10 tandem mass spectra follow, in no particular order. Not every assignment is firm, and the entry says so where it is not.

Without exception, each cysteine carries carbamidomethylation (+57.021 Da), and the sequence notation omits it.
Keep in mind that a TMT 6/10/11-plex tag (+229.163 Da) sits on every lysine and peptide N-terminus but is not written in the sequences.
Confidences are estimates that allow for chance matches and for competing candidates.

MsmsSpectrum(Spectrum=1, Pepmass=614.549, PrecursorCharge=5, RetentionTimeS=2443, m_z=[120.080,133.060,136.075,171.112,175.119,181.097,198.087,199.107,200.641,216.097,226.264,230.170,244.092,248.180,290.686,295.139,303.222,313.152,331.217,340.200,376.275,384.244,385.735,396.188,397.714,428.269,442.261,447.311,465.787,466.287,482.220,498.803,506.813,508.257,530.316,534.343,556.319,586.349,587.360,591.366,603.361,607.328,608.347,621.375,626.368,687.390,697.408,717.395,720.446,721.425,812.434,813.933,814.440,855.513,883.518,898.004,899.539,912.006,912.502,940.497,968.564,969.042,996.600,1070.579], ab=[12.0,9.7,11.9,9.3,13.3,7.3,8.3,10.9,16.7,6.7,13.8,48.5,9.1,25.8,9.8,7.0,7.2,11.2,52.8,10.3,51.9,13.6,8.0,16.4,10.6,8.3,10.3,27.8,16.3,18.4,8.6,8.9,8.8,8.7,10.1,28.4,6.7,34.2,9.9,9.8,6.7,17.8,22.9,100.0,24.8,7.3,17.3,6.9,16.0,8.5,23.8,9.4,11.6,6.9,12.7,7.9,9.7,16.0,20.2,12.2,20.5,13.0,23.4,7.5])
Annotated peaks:
internal PT-CO	171.112
internal PT-H2O	181.097
internal TN-H2O	198.087
internal PT	199.107
internal TN	216.097
intact tag	230.170
internal DQ	244.092
internal PTN-H2O	295.139
a1	303.222
internal PTN	313.152
b1	331.217
y1	376.275
b2	428.269
y2	447.311
internal PPTAD	482.220
y3	534.343
y4-H2O	603.361
y4	621.375
b4	626.368
b5	697.408
y5	720.446
b6	812.434
b14^2	813.933
b14^2 13C	814.440
b16^2	912.006
a7	912.502
b7	940.497
Interpretation: TPPTADQPPPRPAAPVLPTNTVSSAK
Estimated probability: 99%
Modifications: only the fixed ones
Monoisotopic mass: 3067.7072 Da
Share of listed intensity explained: 54%

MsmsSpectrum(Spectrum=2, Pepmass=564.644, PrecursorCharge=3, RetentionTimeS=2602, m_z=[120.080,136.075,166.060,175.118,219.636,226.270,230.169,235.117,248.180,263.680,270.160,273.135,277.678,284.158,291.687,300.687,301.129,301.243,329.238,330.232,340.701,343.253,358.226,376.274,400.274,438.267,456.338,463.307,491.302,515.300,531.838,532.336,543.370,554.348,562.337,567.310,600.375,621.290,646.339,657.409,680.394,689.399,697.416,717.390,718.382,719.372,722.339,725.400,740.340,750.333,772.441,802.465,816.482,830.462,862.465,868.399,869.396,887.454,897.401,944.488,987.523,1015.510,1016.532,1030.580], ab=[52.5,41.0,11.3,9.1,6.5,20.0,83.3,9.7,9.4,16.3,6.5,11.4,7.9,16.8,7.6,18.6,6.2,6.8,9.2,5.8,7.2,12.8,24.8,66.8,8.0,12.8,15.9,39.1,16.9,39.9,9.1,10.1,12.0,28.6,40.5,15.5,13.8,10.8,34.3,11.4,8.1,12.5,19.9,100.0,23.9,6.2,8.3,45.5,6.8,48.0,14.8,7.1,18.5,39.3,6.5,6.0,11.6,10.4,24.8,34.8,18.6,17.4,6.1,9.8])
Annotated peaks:
immonium Y	136.075
intact tag	230.169
a1	301.243
b1	329.238
y1	376.274
b2	400.274
y2	491.302
b3	515.300
y3	562.337
b4	646.339
y4	725.400
a6	802.465
b6	830.462
y5	862.465
Interpretation: VADMALHYAN(deam)K
Estimated probability: 99%
Modifications: deamidation on N10
Monoisotopic mass: 1690.9118 Da
Share of listed intensity explained: 34%

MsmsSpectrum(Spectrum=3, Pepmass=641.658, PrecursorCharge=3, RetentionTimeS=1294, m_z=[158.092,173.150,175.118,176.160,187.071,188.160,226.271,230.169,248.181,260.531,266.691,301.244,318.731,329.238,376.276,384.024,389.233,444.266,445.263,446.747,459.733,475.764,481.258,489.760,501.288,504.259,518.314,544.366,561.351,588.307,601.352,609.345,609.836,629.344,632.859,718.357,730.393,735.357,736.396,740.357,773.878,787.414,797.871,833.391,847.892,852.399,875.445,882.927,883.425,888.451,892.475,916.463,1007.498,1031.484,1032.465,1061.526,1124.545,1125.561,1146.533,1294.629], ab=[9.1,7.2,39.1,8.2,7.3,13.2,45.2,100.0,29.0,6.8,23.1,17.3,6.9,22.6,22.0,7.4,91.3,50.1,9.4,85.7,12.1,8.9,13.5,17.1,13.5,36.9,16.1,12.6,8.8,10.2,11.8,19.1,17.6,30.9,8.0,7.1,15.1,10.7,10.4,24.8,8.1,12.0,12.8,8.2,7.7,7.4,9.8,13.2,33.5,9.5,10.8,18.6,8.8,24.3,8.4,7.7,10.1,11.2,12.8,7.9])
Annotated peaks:
y1-NH3	158.092
y1	175.118
internal GE	187.071
intact tag	230.169
y2^2	266.691
a1	301.244
b1	329.238
y4^2	389.233
b2	444.266
y5^2	446.747
b3	501.288
y6^2	504.259
a4	601.352
b4	629.344
b5	730.393
y11^2	740.357
b6	787.414
y12^2	797.871
y5	892.475
b7	916.463
b8	1031.484
y9	1294.629
Interpretation: VDGQTGEN(deam)DMNKR
Estimated probability: 99%
Modifications: deamidation on N8
Monoisotopic mass: 1921.9569 Da
Share of listed intensity explained: 58%

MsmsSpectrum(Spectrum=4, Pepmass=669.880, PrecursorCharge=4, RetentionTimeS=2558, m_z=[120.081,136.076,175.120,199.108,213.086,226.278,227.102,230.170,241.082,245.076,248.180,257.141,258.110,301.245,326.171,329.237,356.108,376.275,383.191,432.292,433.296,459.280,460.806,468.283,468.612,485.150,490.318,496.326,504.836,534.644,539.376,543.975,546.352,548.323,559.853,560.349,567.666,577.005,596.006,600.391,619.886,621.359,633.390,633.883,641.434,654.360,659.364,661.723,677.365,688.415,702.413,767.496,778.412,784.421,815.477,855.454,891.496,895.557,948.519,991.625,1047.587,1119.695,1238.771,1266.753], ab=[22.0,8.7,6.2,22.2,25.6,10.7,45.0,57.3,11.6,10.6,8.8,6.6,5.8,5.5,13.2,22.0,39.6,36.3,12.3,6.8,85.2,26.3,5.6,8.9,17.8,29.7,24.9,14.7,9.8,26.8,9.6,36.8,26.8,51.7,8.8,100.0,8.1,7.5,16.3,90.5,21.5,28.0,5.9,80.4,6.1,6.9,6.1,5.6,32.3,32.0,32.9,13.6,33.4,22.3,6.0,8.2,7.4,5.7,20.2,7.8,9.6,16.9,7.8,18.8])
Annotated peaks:
immonium F	120.081
immonium Y	136.076
internal PE-CO	199.108
internal PE	227.102
intact tag	230.170
internal EN(deam)	245.076
internal PEV	326.171
y1	376.275
internal PEVG	383.191
b3^2	432.292
y2	433.296
b4^2	460.806
b8^3	468.612
b10^3	543.975
y3	548.323
b6^2	560.349
b11^3	577.005
b12^3	596.006
b7^2	633.883
y4	677.365
b8^2	702.413
y5	778.412
y6	891.496
y7	948.519
b5	991.625
y8	1047.587
b6	1119.695
a7	1238.771
b7	1266.753
Interpretation: KLYGAQFHPEVGLTEN(deam)GK
Estimated probability: 99%
Modifications: deamidation on N16
Monoisotopic mass: 2675.4891 Da
Share of listed intensity explained: 58%

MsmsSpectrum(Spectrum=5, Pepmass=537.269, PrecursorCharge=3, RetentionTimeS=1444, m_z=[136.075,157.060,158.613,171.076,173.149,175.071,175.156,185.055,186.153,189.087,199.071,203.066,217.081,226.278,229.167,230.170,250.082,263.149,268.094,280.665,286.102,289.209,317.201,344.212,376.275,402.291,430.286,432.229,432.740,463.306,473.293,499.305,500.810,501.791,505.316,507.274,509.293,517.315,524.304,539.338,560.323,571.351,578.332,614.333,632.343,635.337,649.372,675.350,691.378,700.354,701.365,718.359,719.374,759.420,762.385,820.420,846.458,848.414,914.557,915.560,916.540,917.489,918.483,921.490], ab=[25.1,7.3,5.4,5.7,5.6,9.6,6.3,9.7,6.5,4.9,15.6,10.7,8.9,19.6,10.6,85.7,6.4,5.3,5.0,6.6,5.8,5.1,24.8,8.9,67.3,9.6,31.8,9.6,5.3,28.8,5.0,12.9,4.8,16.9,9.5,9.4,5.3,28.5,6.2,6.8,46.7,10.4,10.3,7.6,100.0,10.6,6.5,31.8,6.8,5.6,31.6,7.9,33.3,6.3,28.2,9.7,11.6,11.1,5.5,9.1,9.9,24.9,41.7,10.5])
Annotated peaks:
internal D(-h2o)S-CO	157.060
internal SD-CO	175.071
internal D(-h2o)S	185.055
internal SE-CO	189.087
internal SE-H2O	199.071
internal SD	203.066
internal SE	217.081
intact tag	230.170
y3^2	280.665
a1	289.209
b1	317.201
y1	376.275
a2	402.291
b2	430.286
y2	463.306
b3-H2O	499.305
b3	517.315
y3	560.323
b4-H2O	614.333
b4	632.343
y4	675.350
a5	691.378
b5-H2O	701.365
b5	719.374
y5	762.385
a6	820.420
b6	848.414
Interpretation: SLSDSESDD(-h2o)SK
Estimated probability: 60%
Other possibilities: SLSDSESD(-h2o)DSK - 20%; SLSDSES(-h2o)DDSK - 5%
The doubt is over which residue is modified.

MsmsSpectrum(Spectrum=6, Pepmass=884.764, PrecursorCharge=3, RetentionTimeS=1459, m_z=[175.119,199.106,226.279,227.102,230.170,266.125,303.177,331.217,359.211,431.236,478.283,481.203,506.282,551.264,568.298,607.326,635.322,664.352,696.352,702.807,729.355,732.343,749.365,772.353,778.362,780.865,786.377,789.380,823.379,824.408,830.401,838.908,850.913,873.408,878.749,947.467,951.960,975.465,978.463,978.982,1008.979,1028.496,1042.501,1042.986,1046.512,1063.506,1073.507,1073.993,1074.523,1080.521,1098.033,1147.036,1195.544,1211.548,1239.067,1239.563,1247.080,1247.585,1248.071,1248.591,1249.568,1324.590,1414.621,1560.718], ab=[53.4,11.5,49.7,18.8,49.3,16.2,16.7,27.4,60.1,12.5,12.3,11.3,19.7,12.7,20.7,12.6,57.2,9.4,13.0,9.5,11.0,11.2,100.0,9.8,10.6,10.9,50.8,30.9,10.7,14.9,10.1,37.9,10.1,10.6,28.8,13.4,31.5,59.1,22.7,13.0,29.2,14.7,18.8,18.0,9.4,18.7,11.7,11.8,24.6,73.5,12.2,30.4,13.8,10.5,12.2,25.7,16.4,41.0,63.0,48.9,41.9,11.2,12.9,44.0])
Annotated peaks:
y1	175.119
internal PE-CO	199.106
internal PE	227.102
intact tag	230.170
internal QH	266.125
y2	303.177
a1	331.217
b1	359.211
y3	431.236
a2	478.283
b2	506.282
y4-NH3	551.264
y4	568.298
a3	607.326
b3	635.322
b9^2	664.352
y5	696.352
b4-NH3	732.343
b4	749.365
y12-NH3^2	780.865
b11^2	786.377
y12^2	789.380
y6	824.408
y13-NH3^2	830.401
y13^2	838.908
parent-NH3^3	878.749
a6	947.467
y15^2	951.960
b6	975.465
b14^2	978.463
y16^2	1008.979
b15^2	1042.501
y8-NH3	1063.506
y17^2	1073.507
b7	1074.523
y8	1080.521
y18^2	1147.036
y9	1195.544
b18^2	1239.067
b18^2 13C	1239.563
y10	1324.590
y12-NH3	1560.718
Interpretation: EFENPEVPREDQQQQHQQR selected as M+1
Estimated probability: 99%
Modifications: only the fixed ones
Monoisotopic mass: 2650.2687 Da
Share of listed intensity explained: 72%

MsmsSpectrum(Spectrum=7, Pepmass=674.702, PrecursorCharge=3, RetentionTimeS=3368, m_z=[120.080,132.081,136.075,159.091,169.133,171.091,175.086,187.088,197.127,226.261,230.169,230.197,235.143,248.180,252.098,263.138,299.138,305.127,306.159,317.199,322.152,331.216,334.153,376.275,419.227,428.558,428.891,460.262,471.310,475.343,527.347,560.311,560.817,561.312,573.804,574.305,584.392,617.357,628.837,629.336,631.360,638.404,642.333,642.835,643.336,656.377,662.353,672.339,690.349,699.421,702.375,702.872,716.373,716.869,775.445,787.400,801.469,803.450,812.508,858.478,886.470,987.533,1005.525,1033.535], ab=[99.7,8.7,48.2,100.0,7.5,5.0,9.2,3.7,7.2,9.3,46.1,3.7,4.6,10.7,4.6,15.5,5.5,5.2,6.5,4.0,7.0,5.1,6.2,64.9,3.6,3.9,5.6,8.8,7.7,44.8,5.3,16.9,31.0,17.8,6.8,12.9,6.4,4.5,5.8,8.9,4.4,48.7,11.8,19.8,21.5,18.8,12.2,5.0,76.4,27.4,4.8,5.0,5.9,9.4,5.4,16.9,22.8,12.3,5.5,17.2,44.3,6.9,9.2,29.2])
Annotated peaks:
immonium F	120.080
immonium Y	136.075
immonium W	159.091
internal PV-CO	169.133
internal PV	197.127
intact tag	230.169
internal YV-CO	235.143
internal YV	263.138
internal FW-CO	306.159
b1	331.216
internal FW	334.153
y1	376.275
b2	460.262
y2	475.343
b3	561.312
y3	638.404
a4	662.353
b4-H2O	672.339
b4	690.349
b5	787.400
y4	801.469
a6	858.478
b6	886.470
y5	987.533
b7	1033.535
Interpretation: TETEPVFWYYVK selected as M+2
Estimated probability: 99%
Modifications: only the fixed ones
Monoisotopic mass: 2019.0759 Da
Share of listed intensity explained: 68%

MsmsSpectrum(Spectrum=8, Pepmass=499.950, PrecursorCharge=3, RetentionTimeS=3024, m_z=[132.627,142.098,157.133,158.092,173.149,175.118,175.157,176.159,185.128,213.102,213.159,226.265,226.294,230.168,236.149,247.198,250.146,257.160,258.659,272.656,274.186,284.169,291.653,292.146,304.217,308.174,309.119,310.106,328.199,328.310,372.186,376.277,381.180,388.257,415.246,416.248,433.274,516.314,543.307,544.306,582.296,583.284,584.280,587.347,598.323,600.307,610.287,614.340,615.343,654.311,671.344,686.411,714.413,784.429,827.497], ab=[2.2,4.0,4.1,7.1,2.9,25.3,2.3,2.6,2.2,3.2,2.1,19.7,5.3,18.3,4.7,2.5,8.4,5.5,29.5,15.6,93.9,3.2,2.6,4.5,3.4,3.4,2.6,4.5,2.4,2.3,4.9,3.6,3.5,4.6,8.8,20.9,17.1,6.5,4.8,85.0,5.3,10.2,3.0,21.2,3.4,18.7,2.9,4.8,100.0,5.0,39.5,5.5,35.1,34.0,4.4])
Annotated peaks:
internal LA-CO	157.133
y1-NH3	158.092
y1	175.118
internal LA	185.128
internal VL	213.159
intact tag	230.168
y2-NH3	257.160
y2	274.186
y5-H2O^2	291.653
y5-NH3^2	292.146
y3-NH3	372.186
a1	388.257
b1	416.248
a2	516.314
b2	544.306
y5-H2O	582.296
y5-NH3	583.284
a3	587.347
y5	600.307
b3	615.343
y6-NH3	654.311
y6	671.344
a4	686.411
b4	714.413
y7	784.429
b5	827.497
Interpretation: WQAVLAQT(-h2o)DVR
Estimated probability: 80%
Other possibilities: WQAVLAQTD(-h2o)VR - 5%
The doubt is over which residue is modified.

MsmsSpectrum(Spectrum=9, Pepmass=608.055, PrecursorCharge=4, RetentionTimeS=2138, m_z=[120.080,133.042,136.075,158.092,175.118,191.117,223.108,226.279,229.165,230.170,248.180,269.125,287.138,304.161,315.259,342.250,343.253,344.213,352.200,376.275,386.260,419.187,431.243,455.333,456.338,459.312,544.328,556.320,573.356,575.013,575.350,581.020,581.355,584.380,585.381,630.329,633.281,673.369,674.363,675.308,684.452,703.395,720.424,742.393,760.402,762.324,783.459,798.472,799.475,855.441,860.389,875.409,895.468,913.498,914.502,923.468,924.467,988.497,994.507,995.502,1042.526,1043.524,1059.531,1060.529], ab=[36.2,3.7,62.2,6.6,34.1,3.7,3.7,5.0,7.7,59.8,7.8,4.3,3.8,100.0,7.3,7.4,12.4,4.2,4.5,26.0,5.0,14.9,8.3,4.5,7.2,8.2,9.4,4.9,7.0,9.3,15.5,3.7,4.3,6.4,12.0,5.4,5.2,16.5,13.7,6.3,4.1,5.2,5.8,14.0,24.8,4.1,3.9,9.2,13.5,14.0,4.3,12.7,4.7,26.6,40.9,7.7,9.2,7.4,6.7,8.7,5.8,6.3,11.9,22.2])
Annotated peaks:
immonium C(cam)	133.042
y1-NH3	158.092
y1	175.118
intact tag	230.170
b1	344.213
y5	630.329
b4	675.308
y7	855.441
b6	860.389
Interpretation: NTN(deam)DANSCQIIIPQNQVNR
Estimated probability: 45%
Other possibilities: NTNDAN(deam)SCQIIIPQNQVNR - 5%; anything else - 50%
The doubt is over which residue is modified.

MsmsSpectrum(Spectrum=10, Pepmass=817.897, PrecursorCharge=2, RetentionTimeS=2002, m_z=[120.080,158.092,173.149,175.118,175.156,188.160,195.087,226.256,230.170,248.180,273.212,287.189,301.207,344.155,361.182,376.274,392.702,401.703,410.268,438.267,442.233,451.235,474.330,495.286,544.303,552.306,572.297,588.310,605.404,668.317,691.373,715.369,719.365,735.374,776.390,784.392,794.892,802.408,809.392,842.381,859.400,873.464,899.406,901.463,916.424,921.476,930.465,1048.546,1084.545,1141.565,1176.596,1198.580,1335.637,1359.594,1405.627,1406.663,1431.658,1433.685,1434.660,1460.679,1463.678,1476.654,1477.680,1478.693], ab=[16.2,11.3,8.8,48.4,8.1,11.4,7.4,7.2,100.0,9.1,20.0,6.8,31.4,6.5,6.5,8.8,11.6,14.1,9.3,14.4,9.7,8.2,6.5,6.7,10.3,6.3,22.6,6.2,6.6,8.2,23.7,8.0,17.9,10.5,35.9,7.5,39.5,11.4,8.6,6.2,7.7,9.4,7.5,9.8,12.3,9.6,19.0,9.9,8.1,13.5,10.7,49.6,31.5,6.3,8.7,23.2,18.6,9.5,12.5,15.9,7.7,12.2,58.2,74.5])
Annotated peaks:
immonium F	120.080
y1-NH3	158.092
y1	175.118
intact tag	230.170
b1	287.189
a5	544.303
b5	572.297
a6	691.373
b6	719.365
b7	776.390
parent-NH3^2	809.392
y8-NH3	842.381
y8	859.400
y9-NH3	899.406
y9	916.424
b9	930.465
b11	1084.545
b14	1460.679
Interpretation: GGGGNFGPGPGS(fo)NFR
Estimated probability: 85%
Other possibilities: anything else - 15%
Modifications: formylation on S12
Monoisotopic mass: 1633.7800 Da
Share of listed intensity explained: 36%

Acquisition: The sample was taken from Homo sapiens. Sample conditions: strain: SaOS-2; material: osteosarcoma cells; tmt mix: MST4 overexpression and empty vector control, three replicates each. Proteolytic enzyme: trypsin. The peptide ions were fragmented by HCD; the mass spectrometer was Orbitrap Fusion.